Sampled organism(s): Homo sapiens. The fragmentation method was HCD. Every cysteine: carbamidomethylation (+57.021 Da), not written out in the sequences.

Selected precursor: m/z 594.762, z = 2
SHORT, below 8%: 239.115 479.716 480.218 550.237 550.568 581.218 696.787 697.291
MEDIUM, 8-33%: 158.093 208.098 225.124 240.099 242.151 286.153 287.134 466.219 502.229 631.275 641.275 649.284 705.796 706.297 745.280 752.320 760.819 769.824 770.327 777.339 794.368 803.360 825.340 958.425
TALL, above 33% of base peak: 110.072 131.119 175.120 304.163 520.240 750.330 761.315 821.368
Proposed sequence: TEHATESEER
How sure: very high, 99%
Alternative assignments: n/a
Mods: none | Formula: C46H73N15O22 | Monoisotopic mass: 1187.5055 Da | Protein: EMILIN-1 (EMILIN1, Q9Y6C2) | Protein positions: 697-706 | Taxon: Homo sapiens | Measured neutral mass: 1187.509 Da | Order not shown by the fragments: T1-E2, S7-E8
Annotated peaks: {"110.072": "H immonium", "158.093": "y1-NH3", "175.120": "y1", "286.153": "y2-H2O", "287.134": "y2-NH3", "304.163": "y2", "479.716": "y8++", "480.218": "y8++ iso1", "502.229": "y4-H2O", "520.240": "y4", "631.275": "y5-H2O", "649.284": "y5", "750.330": "y6", "803.360": "y7-H2O", "821.368": "y7", "958.425": "y8"}